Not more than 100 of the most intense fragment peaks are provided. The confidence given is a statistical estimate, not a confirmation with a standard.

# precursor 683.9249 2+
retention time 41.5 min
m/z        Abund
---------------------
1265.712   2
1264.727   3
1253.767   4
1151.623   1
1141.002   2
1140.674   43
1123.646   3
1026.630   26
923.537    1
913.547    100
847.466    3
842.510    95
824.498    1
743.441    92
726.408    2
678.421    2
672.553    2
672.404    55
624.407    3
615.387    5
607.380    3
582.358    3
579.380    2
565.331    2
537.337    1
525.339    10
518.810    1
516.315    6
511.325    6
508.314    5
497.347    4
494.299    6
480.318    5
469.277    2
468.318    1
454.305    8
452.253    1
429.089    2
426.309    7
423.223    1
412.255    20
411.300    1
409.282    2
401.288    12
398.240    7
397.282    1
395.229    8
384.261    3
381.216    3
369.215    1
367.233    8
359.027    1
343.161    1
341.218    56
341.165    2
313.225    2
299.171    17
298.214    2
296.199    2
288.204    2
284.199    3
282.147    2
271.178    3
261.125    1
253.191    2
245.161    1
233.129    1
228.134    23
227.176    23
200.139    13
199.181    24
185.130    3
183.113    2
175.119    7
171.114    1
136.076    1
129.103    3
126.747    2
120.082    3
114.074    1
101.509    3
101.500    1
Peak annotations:
* 175.119 = y1+
* 288.204 = y2+
* 401.288 = y3+
* 516.315 = y4+
* 615.387 = y5+
* 672.404 = y6+
* 743.441 = y7+
* 842.510 = y8+
* 913.547 = y9+
* 1026.630 = y10+
* 1140.674 = y11+
* 1253.767 = y12+
* 227.176 = b2+
* 341.218 = b3+
* 454.305 = b4+
* 525.339 = b5+
* 624.407 = b6+
* 271.178 = y2-NH3+
* 384.261 = y3-NH3+
* 726.408 = y7-NH3+
* 824.498 = y8-H2O+
* 1123.646 = y11-NH3+
* 508.314 = b5-NH3+
* 607.380 = b6-NH3+
* 678.421 = b7-NH3+
* 199.181 = a2+
* 313.225 = a3+
* 426.309 = a4+
* 497.347 = a5+
* 171.114 = int(AV)
* 185.130 = int(LA)
* 200.139 = int(LN-CO)
* 228.134 = int(LN)
* 284.199 = int(LAV)
* 299.171 = int(NLA)
* 343.161 = int(AGVD)
* 398.240 = int(NLAV)
* 412.255 = int(LNLA)
Sequences that fit: {"ILNLAVAGVDIIR": "99%"}
Modifications: none | Calculated monoisotopic mass: 1365.8344 Da | Matched intensity: 88% | Bonds covered: 12 of 12 | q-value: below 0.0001 | From protein: Probable alpha-L-glutamate ligase (Celly_1153, F0RFN3) | Organism: Cellulophaga lytica | Neutral mass: 1365.835 Da | Order not shown by the fragments: none

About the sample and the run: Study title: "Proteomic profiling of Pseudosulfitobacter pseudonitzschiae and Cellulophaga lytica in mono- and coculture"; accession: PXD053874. Species listed for the study: Cellulophaga lytica and Pseudosulfitobacter pseudonitzschiae. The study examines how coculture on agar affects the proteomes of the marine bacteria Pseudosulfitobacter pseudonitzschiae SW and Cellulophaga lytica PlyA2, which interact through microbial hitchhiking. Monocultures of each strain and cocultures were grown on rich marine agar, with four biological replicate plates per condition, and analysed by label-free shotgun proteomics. The sample: material: cells from agar colonies; medium: RMAR agar (1.2% agar). Proteins were proteolysed with trypsin. Peptides were fragmented with HCD and the spectra were recorded on Orbitrap Exploris 480.